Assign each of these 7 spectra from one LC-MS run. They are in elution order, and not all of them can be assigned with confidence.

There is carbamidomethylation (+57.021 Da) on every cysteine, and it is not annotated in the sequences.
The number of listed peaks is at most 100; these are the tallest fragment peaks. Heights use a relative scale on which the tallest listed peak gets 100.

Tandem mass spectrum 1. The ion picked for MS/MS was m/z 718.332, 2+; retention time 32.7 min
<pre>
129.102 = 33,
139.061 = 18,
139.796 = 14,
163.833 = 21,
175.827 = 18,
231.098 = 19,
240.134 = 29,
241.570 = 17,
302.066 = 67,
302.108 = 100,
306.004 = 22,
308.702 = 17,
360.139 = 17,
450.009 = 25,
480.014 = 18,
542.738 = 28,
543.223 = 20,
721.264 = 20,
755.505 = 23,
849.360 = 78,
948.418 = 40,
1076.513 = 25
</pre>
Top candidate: TEEKVDEDDLSR (confidence 90%)
Share of listed intensity explained: 27%
Matched peaks: y7 at 849.360; y8 +V at 948.418; y9 +K at 1076.513; b2 +TE at 231.098; b3 +E at 360.139

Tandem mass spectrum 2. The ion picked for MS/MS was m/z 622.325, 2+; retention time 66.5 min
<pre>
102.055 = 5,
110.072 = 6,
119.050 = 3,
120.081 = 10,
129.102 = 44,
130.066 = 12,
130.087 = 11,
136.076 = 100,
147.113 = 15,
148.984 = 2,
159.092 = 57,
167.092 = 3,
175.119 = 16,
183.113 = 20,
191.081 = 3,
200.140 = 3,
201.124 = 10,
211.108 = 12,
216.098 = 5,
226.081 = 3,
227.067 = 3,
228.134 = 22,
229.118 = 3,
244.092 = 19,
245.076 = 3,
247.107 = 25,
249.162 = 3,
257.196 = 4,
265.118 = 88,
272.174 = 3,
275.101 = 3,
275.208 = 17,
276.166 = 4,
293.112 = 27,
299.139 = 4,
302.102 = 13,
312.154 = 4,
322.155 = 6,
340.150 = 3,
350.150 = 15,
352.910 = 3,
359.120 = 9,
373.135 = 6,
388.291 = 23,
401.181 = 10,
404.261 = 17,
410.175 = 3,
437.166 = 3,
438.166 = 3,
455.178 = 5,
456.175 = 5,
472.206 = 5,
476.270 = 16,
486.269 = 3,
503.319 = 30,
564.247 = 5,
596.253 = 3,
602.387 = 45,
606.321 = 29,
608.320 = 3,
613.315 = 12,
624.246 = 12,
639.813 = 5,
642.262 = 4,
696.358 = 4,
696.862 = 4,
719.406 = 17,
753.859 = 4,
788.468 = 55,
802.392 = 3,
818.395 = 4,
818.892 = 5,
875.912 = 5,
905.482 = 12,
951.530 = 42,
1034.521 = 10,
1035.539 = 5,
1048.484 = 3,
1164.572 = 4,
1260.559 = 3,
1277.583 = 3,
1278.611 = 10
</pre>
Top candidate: EYYWVDIKK (confidence 90%)
Share of listed intensity explained: 63%
Matched peaks: y1 +K at 147.113; y2 +K at 275.208; y3 +I at 388.291; y4 +D at 503.319; y5 +V at 602.387; y6 +W at 788.468; y7 +Y at 951.530; y7^2 at 476.270; b2 +EY at 293.112; b3 +Y at 456.175; b4 +W at 642.262; y1-H2O at 129.102; y1-NH3 at 130.087; y2-H2O at 257.196; b2-H2O at 275.101; b3-H2O at 438.166; b4-H2O at 624.246; a1 at 102.055; a2 at 265.118; precursor-H2O^2 at 613.315; internal DI-CO at 201.124; internal DI at 229.118; internal YW-CO at 322.155; internal YW at 350.150; internal WVD at 401.181; internal YWVD at 564.247; immonium Y at 136.076; immonium W at 159.092
Probable second peptide in the scan: LNEDINEEWISDKTR, 3+, precursor 621.30. Ions: y1 at 175.119; b2 at 228.134; y2 at 276.166; y3 at 404.261; b4 at 472.206; y5 at 606.321; y6 at 719.406; y7 at 905.482; y8 at 1034.521

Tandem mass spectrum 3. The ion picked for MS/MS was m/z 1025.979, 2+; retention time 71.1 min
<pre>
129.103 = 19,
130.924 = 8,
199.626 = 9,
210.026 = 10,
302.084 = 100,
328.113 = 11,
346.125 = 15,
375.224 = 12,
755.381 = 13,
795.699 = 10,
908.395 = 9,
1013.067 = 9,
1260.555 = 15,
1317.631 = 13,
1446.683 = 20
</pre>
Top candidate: DTEMKEAQEVVTEADVEK (confidence 90%)
Share of listed intensity explained: 38%
Matched peaks: y3 +VEK at 375.224; y12 at 1317.631; y13 +E at 1446.683; b3 +DTE at 346.125; b11 at 1260.555; y1-H2O at 129.103; b3-H2O at 328.113

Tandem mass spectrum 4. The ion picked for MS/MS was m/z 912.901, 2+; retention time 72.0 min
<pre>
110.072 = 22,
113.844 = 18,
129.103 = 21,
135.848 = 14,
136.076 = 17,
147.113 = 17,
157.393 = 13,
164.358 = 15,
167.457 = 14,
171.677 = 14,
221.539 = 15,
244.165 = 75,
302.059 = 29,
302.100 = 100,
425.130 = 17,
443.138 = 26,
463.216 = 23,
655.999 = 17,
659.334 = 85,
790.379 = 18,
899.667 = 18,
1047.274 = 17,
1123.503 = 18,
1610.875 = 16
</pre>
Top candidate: EEDSIQGEFMPVGSDGK (confidence 90%)
Share of listed intensity explained: 32%
Matched peaks: y1 +K at 147.113; y5 at 463.216; y7 +PV at 659.334; y8 +M at 790.379; y11 +GEF at 1123.503; y1-H2O at 129.103; b4-H2O at 443.138

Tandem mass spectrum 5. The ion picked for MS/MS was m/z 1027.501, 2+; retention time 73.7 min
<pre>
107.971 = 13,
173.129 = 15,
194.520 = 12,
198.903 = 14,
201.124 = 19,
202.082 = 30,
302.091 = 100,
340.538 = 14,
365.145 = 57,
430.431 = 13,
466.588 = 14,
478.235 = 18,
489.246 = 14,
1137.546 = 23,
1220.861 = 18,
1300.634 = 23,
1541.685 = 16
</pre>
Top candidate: SNYLYLYKDEIYNNNK (confidence 90%)
Share of listed intensity explained: 40%
Matched peaks: y4 at 489.246; y9 at 1137.546; y10 +Y at 1300.634; b2 +SN at 202.082; b3 +Y at 365.145; b4 +L at 478.235

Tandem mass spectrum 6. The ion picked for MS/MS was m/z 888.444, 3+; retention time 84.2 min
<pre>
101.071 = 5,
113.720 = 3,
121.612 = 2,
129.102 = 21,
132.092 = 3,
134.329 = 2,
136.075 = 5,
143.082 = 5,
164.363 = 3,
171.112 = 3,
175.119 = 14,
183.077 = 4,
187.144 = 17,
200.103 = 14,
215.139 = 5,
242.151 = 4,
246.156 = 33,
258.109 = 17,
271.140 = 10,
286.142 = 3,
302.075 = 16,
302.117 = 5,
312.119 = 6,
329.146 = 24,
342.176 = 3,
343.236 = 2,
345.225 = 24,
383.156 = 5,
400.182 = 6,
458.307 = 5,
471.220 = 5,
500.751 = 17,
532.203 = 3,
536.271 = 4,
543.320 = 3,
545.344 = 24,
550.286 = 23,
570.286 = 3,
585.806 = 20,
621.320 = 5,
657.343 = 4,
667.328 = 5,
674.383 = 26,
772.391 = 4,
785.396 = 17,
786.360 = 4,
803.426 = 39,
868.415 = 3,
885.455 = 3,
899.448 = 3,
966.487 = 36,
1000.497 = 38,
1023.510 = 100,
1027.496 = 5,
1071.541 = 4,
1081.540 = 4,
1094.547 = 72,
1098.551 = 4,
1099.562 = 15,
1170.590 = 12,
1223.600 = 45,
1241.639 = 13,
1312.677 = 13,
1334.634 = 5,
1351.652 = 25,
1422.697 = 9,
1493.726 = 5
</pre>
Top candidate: TIKAENDLDVAAAQEAGYEESLVAR (confidence 99%)
Share of listed intensity explained: 87%
Matched peaks: y1 +R at 175.119; y2 +A at 246.156; y3 +V at 345.225; y4 +L at 458.307; y5 +S at 545.344; y6 +E at 674.383; y7 +E at 803.426; y8 +Y at 966.487; y9 +G at 1023.510; y10 +A at 1094.547; y11 +E at 1223.600; y12 +Q at 1351.652; y13 +A at 1422.697; y14 +A at 1493.726; b2 +TI at 215.139; b3 +K at 343.236; b5 +AE at 543.320; b7 +ND at 772.391; b9 +LD at 1000.497; b9^2 at 500.751; b10 +V at 1099.562; b10^2 at 550.286; b11 +A at 1170.590; b11^2 at 585.806; b12 +A at 1241.639; b12^2 at 621.320; b13 +A at 1312.677; b15^2 +QE at 785.396; y12-NH3 at 1334.634; y12-H2O^2 at 667.328; a2 at 187.144; internal AA at 143.082; internal VA at 171.112; internal AQ at 200.103; internal VAA at 242.151; internal QE at 258.109; internal AAQ at 271.140; internal DVA at 286.142; internal AQE at 329.146; internal AAAQ at 342.176; internal AAQE at 400.182; immonium Q at 101.071; immonium Y at 136.075

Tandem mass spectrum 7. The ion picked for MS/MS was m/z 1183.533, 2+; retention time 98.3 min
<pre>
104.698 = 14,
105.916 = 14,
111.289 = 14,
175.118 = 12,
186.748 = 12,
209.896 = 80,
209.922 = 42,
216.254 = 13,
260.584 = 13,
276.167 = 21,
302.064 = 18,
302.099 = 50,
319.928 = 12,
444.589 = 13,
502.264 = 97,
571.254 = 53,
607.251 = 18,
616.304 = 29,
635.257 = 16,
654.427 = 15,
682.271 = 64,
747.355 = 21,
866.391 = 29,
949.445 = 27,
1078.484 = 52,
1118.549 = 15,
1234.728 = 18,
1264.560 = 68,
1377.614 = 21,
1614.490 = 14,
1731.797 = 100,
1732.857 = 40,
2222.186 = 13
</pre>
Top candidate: GLGEMM[Oxidation]PEQLWETTMNPETR (confidence 55%) or GLGEM[Oxidation]MPEQLWETTMNPETR (confidence 35%)
The site of the modification is ambiguous.
Matched peaks for the first candidate: y1 +R at 175.118; y2 +T at 276.167; y4 +PE at 502.264; y5 +N at 616.304; y6 +M at 747.355; y8 +TT at 949.445; y9 +E at 1078.484; y10 +W at 1264.560; y14 at 1731.797; y14^2 at 866.391; b6 at 635.257; b6-CH4SO at 571.254

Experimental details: The sample derives from Arabidopsis thaliana. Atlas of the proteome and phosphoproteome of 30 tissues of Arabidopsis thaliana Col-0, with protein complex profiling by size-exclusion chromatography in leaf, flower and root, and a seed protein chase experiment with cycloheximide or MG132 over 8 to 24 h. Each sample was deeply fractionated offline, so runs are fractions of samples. Sample conditions: strain: Columbia-0; genotype: wild type. For digestion, trypsin was used. Mass spectrometer: Q Exactive HF. Fragmentation method: HCD.